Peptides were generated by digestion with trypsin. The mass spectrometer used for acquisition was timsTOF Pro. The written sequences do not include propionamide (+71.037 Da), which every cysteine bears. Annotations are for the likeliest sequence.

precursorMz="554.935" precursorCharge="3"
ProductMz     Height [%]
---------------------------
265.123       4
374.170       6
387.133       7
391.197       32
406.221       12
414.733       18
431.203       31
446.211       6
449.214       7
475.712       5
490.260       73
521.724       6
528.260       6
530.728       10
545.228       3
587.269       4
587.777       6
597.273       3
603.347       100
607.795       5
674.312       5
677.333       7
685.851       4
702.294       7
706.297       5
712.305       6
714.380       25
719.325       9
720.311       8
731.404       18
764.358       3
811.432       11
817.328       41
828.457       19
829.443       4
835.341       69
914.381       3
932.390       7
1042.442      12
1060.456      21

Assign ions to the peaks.
y3 (391.197); y4 (490.260); y5 (603.347); y6 (731.404); y7 (828.457); y7^2+ (414.733); y10^2+ (607.795); y11^2+ (685.851); b3 (449.214); b5 (720.311); b6 (835.341); b7 (932.390); b8 (1060.456); b8^2+ (530.728); b9^2+ (587.269); y3-NH3 (374.170); y6-NH3 (714.380); y7-NH3 (811.432); y7-NH3^2+ (406.221); y11-NH3^2+ (677.333); b3-H2O (431.203); b4-H2O (528.260); b5-H2O (702.294); b6-H2O (817.328); b7-H2O (914.381); b8-H2O (1042.442); b8-H2O^2+ (521.724); a2 (265.123); internal PCD (387.133)

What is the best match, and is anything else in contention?
EYRPCDPQLVSER
Conf.: almost certain, 99%